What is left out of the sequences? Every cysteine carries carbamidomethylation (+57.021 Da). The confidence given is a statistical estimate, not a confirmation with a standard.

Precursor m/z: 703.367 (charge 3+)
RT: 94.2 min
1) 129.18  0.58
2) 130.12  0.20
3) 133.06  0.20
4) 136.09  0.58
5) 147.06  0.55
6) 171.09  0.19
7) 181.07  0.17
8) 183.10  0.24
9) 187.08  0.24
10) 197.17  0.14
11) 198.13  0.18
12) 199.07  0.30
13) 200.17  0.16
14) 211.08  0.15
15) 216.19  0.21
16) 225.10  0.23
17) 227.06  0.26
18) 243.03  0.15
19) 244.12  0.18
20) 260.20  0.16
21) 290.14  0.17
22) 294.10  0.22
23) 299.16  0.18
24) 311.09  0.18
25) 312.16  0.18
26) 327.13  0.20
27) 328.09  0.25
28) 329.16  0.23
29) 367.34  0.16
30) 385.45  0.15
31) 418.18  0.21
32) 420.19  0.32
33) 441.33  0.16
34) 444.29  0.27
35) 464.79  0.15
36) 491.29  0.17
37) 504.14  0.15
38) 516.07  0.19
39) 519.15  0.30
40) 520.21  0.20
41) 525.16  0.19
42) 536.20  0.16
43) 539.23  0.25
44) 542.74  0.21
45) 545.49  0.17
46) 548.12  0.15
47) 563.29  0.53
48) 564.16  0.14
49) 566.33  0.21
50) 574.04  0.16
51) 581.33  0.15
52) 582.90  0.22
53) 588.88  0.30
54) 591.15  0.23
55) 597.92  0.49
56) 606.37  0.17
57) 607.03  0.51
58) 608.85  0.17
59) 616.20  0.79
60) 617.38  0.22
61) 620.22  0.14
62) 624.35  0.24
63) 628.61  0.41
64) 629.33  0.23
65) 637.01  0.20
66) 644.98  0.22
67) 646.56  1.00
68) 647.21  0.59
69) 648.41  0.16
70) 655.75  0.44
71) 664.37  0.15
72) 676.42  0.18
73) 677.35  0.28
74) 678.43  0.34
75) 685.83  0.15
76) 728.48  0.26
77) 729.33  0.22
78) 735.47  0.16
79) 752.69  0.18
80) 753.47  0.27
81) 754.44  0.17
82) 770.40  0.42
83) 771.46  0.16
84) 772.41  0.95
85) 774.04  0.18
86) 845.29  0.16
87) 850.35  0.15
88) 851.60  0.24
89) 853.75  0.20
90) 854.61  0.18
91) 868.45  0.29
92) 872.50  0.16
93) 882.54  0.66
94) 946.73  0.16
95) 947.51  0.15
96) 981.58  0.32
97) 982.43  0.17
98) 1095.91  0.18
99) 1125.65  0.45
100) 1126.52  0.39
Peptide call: KSSSSFSTVNTFTGGGVGIFK
How sure: firm, 99%
Calculated mass: 2107.0586 Da
Matched intensity: 14%
Bonds covered: 7 of 20
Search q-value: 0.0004
Residues the ladder does not order: K1-S2, S3-F6, S7-G14, V17-I19
Peak labels: 147.06 y1+, 294.10 y2+, 563.29 y5+, 620.22 y6+, 677.35 y7+, 216.19 b2+, 624.35 b6+, 981.58 b20++, 129.18 y1-H2O+, 199.07 b2-NH3+, 564.16 y5+ isotope

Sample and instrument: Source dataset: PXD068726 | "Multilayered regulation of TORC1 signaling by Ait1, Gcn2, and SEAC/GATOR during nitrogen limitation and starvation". The sample was taken from Saccharomyces cerevisiae. For digestion, trypsin was used. Which instrument? Orbitrap Fusion Lumos. MS2 resolution: low (0.5 m/z tolerance).